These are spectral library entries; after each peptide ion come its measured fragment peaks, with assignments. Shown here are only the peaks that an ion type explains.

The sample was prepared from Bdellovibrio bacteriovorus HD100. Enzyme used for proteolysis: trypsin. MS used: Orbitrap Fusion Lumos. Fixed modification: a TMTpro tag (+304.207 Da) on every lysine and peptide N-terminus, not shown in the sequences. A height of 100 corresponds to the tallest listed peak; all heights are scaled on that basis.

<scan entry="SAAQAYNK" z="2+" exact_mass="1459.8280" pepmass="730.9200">
<peak_mz>305.214 364.252 392.246 435.288 451.320 463.283 506.325 534.320 548.337 565.362 634.381 662.379 705.420 721.917 722.406 728.425 733.415 799.463 868.486 896.477 910.498 927.521 982.530 998.558 1010.521 1069.589</peak_mz>
<i>41 9 65 12 57 54 15 65 6 71 19 99 9 20 30 75 100 69 14 59 15 35 9 30 45 24</i>
<assignment>"cleaved tag" "a1" "b1" "a2" "y1" "b2" "a3" "b3" "y2-NH3" "y2" "a4" "b4" "a5" "precursor-H2O²⁺" "precursor-NH3²⁺" "y3" "b5" "y4" "a6" "b6" "y5-NH3" "y5" "a7" "y6" "b7" "y7"</assignment>
</scan>
Match confidence: very strong, 99%

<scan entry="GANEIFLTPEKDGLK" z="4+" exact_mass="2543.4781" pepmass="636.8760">
<peak_mz>120.080 215.138 227.102 233.164 261.159 305.214 362.207 362.236 433.272 451.319 465.621 499.302 547.314 562.353 564.402 584.879 621.424 648.361 649.407 676.357 697.927 736.450 748.451 761.446 774.430 789.441 804.993 831.449 869.520 870.023 878.528 908.517 919.487 936.508 944.534 1049.592 1150.642</peak_mz>
<i>25 4 2 4 5 4 4 5 8 18 13 3 21 2 4 9 17 9 5 100 82 7 22 5 7 55 8 2 2 2 8 3 1 22 3 3 1</i>
<assignment>"Imm-F" "int(LT)" "int(PE)" "int(IF-CO)" "int(IF)" "cleaved tag" "int(FLT)" "b1" "b2" "y1" "y7³⁺" "y8³⁺" "b3" "int(EK)" "y2" "y5²⁺" "y3" "a4" "y6²⁺" "b4" "y7²⁺" "y4" "y8²⁺" "a5" "int(PEKD)" "b5" "y9²⁺" "int(PEKDG)" "y10-H2O²⁺" "y10-H2O²⁺ iso1" "y10²⁺" "a6" "b6-NH3" "b6" "int(PEKDGL)" "b7" "b8"</assignment>
</scan>
Match confidence: very strong, 99%

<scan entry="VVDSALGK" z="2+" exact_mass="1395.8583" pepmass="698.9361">
<peak_mz>305.213 376.288 404.282 451.320 503.351 508.341 618.378 621.424 689.930 692.463 705.408 776.447 779.494 889.531 894.519 946.549 993.587</peak_mz>
<i>47 39 100 70 32 69 82 46 21 26 26 45 56 47 34 24 31</i>
<assignment>"cleaved tag" "a1" "b1" "y1" "b2" "y2" "b3" "y3" "precursor-H2O²⁺" "y4" "b4" "b5" "y5" "b6" "y6" "b7" "y7"</assignment>
</scan>
Match confidence: very strong, 99%

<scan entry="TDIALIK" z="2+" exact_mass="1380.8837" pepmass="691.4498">
<peak_mz>300.155 305.214 378.267 406.262 413.237 451.319 521.288 564.403 606.377 634.373 677.486 705.409 748.523 790.498 818.493 819.495 861.606 903.587 931.577 976.641</peak_mz>
<i>3 24 5 21 3 100 89 50 8 37 28 66 31 4 67 68 17 4 30 9</i>
<assignment>"int(DIA)" "cleaved tag" "a1" "b1" "int(DIAL)" "y1" "b2" "y2" "a3" "b3" "y3" "b4" "y4" "a5" "b5" "b5 iso1" "y5" "a6" "b6" "y6"</assignment>
</scan>
Match confidence: very strong, 99%